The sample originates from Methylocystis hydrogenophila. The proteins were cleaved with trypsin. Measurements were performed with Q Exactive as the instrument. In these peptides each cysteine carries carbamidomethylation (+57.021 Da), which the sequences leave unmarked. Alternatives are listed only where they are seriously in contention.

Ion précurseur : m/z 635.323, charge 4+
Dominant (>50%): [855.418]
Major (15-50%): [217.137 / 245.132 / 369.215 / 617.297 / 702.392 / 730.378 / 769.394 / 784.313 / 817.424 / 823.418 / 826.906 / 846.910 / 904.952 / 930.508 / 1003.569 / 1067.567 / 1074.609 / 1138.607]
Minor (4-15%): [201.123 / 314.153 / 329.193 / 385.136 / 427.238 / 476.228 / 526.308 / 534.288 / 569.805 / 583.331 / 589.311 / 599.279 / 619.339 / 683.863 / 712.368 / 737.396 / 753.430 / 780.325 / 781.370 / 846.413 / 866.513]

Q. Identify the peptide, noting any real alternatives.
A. MLVGESLVGDGNEVAHIDLIM(+15.99)GPR - 99%

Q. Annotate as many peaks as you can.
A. [(201.123, "int. SL"), (217.137, "a2"), (245.132, "b2"), (329.193, "y3"), (476.228, "y4"), (534.288, "y9++"), (569.805, "y10++"), (589.311, "y5"), (617.297, "b6"), (619.339, "y11++"), (683.863, "y12++"), (702.392, "y6"), (712.368, "b7-H2O"), (730.378, "b7"), (737.396, "y14-CH4SO++"), (753.430, "y7-CH4SO"), (769.394, "y14++"), (817.424, "y7"), (823.418, "y16-CH4SO++"), (826.906, "y15++"), (846.413, "y16-H2O++"), (846.910, "y16-NH3++"), (855.418, "y16++"), (866.513, "y8-CH4SO"), (904.952, "y17++"), (930.508, "y8"), (1003.569, "y9-CH4SO"), (1067.567, "y9"), (1074.609, "y10-CH4SO"), (1138.607, "y10")]

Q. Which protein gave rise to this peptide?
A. 5,6,7,8-tetrahydromethanopterin hydro-lyase (fae, A0A3G8M6D2, Methylocystis rosea), residues 7 to 30.

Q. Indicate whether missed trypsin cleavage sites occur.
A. Missed sites: 0.